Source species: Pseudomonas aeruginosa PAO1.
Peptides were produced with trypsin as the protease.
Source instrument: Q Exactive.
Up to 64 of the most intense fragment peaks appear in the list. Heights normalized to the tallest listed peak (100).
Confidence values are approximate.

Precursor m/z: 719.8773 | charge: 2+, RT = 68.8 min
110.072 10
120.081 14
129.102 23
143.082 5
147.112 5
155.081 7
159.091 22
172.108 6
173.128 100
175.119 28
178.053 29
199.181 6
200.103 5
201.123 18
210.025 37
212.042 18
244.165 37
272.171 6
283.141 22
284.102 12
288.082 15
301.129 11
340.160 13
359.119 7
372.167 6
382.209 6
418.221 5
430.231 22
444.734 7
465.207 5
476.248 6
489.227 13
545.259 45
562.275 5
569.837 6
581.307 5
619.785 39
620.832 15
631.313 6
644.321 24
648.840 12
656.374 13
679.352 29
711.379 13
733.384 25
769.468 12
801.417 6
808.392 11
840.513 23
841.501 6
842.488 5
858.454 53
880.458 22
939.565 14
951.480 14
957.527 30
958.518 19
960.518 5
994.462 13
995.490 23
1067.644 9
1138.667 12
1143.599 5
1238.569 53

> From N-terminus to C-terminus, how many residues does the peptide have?
It has 15 residues.

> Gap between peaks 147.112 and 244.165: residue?
For a gap of 97.053, the match is proline (P), with residue mass 97.053.

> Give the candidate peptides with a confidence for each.
1. AAGPGQVTLVN[Deamidated]GEPK: almost certain

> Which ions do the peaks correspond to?
147.11 y1+
244.17 y2+
430.23 y4+
545.26 y5+
644.32 y6+
858.45 y8+
957.53 y9+
648.84 y13++
143.08 b2+
200.10 b3+
581.31 b7+
129.10 y1-H2O+
465.21 b6-NH3+
172.11 a3+
711.38 parent-NH3++
283.14 PGQ internal
340.16 GPGQ internal
382.21 PGQV internal